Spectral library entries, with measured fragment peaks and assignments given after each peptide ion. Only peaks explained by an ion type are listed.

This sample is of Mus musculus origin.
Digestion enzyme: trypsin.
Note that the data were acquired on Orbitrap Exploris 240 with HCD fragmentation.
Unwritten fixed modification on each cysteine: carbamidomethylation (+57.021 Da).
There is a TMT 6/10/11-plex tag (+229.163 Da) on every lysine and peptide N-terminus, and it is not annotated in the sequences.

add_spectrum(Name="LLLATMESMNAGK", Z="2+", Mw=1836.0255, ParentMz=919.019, peak_list=[(230.170,100.0,"cleaved tag"),(315.259,26.0,"a1+"),(343.254,55.2,"b1+"),(376.275,20.5,"y1+"),(428.343,8.8,"a2+"),(433.297,30.8,"y2+"),(456.338,64.9,"b2+"),(504.334,19.3,"y3+"),(541.427,5.8,"a3+"),(569.422,47.7,"b3+"),(601.350,3.8,"y4-NH3+"),(612.462,3.6,"a4+"),(618.376,16.3,"y4+"),(640.459,31.3,"b4+"),(713.510,2.9,"a5+"),(723.496,5.4,"b5-H2O+"),(741.506,20.2,"b5+"),(749.417,11.0,"y5+"),(836.449,21.0,"y6+"),(854.541,4.7,"b6-H2O+"),(872.548,6.1,"b6+"),(910.012,3.6,"precursor-H2O++"),(910.513,8.6,"precursor-NH3++"),(965.491,12.6,"y7+"),(1001.589,13.7,"b7+"),(1088.620,10.0,"b8+"),(1096.531,14.6,"y8+"),(1180.560,3.3,"y9-NH3+"),(1197.581,19.6,"y9+"),(1201.648,3.1,"b9-H2O+"),(1251.594,3.0,"y10-NH3+"),(1268.617,20.1,"y10+"),(1333.706,5.3,"b10+"),(1381.700,12.7,"y11+"),(1404.742,3.1,"b11+"),(1494.785,11.6,"y12+")])
Confidence: 0.99

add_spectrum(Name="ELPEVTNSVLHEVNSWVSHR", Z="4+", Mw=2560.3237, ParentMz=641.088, peak_list=[(110.071,54.6,"immonium H"),(158.092,5.1,"y1-NH3+"),(159.091,55.1,"immonium W"),(175.119,26.5,"y1+"),(202.082,5.8,"internal NS"),(216.098,6.0,"internal TN"),(223.155,5.0,"internal LH-CO"),(227.102,5.6,"internal PE"),(230.170,20.9,"cleaved tag"),(251.150,7.7,"internal LH"),(267.108,8.8,"internal HE"),(285.119,4.8,"internal TNS-H2O"),(301.150,5.2,"internal NSV"),(303.130,5.3,"internal TNS"),(312.177,5.6,"y2+"),(359.212,20.7,"b1+"),(366.176,5.5,"internal HEV"),(380.193,4.6,"internal LHE"),(382.183,5.2,"y3-NH3+"),(399.209,31.1,"y3+"),(444.303,5.8,"a2+"),(472.297,74.4,"b2+"),(498.278,28.5,"y4+"),(625.804,19.9,"y10++"),(670.397,13.1,"a4+"),(682.343,6.1,"y11++"),(682.851,6.5,"y11++ iso1"),(684.356,11.0,"y5+"),(698.392,100.0,"b4+"),(771.387,9.4,"y6+"),(789.423,7.7,"b12++"),(797.460,21.5,"b5+"),(832.418,5.7,"y14++"),(882.942,7.7,"y15++"),(885.432,18.9,"y7+"),(984.501,22.1,"y8+"),(1113.541,25.3,"y9+"),(1250.601,20.0,"y10+"),(1311.738,5.1,"b10+"),(1363.686,12.1,"y11+")])
Confidence: 0.99

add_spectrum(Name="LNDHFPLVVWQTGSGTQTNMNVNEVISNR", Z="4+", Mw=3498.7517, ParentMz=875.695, peak_list=[(110.071,25.8,"immonium H"),(120.081,26.7,"immonium F"),(159.091,25.4,"immonium W"),(175.119,22.5,"y1+"),(183.149,16.4,"internal PL-CO"),(186.123,6.9,"internal NV-CO"),(211.144,24.8,"internal PL"),(212.103,10.1,"internal QT-H2O"),(214.118,5.5,"internal NV"),(216.098,8.7,"internal TN"),(230.113,10.1,"internal QT"),(230.170,6.5,"cleaved tag"),(244.093,9.0,"internal NE"),(246.090,9.3,"internal NM"),(272.135,5.6,"y2-NH3+"),(289.162,8.7,"y2+"),(310.212,22.5,"internal PLV"),(315.145,9.5,"internal WQ"),(343.161,10.1,"internal VNE"),(355.195,43.4,"b4++"),(359.167,7.8,"y3-NH3+"),(376.194,48.1,"y3+"),(409.281,10.2,"internal PLVV"),(428.729,59.3,"b5++"),(477.255,25.4,"b6++"),(489.277,41.0,"y4+"),(533.797,82.2,"b7++"),(572.324,50.4,"b3+"),(583.332,80.1,"b8++"),(588.346,34.8,"y5+"),(632.866,60.2,"b9++"),(681.388,5.2,"a4+"),(709.383,62.2,"b4+"),(717.388,20.3,"y6+"),(725.905,9.3,"b10++"),(789.934,21.8,"b11++"),(814.406,8.8,"y7-NH3+"),(828.456,19.1,"a5+"),(831.431,79.8,"y7+"),(840.453,7.6,"b12++"),(856.451,100.0,"b5+"),(930.500,32.0,"y8+"),(1027.517,9.1,"y9-NH3+"),(1044.542,47.6,"y9+"),(1066.588,14.7,"b7+"),(1137.661,5.2,"a8+"),(1165.657,29.3,"b8+"),(1175.584,19.7,"y10+"),(1264.725,32.0,"b9+"),(1272.599,5.4,"y11-NH3+"),(1289.626,18.8,"y11+"),(1390.674,17.9,"y12+"),(1450.805,6.2,"b10+")])
Confidence: 0.99